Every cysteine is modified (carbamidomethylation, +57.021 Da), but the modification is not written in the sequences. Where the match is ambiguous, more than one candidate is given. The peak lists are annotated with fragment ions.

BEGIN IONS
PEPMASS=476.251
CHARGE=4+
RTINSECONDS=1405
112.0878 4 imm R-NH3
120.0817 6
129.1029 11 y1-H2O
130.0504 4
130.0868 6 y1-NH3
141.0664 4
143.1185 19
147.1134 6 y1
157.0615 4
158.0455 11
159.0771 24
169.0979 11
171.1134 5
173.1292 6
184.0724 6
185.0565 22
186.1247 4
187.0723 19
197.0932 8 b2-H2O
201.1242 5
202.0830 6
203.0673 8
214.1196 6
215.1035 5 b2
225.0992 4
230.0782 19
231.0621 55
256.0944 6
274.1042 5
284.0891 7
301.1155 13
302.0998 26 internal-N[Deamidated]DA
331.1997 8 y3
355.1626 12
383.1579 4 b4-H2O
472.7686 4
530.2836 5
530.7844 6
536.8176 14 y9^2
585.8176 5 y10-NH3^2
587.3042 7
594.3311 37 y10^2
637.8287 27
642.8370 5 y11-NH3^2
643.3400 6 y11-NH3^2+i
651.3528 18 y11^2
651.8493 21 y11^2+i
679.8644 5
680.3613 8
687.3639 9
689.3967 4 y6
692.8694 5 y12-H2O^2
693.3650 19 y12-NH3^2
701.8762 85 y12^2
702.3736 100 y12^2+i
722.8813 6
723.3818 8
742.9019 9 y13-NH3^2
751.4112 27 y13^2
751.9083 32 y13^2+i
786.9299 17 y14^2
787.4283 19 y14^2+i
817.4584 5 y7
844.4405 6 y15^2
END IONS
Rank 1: VN[Deamidated]DAVTNDRVQTTRPSK
How sure: 60%
Close rivals: VNDAVTN[Deamidated]DRVQTTRPSK (30%)
The doubt is over which residue is modified.
Precursor neutral mass: 1900.975 Da

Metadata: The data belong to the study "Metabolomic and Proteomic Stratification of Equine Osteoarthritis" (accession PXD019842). Biological source: Equus caballus. Sample details: material: synovial fluid; extract: ProteoMiner depleted. The peptides result from digestion with trypsin. Analysis was carried out on Q Exactive.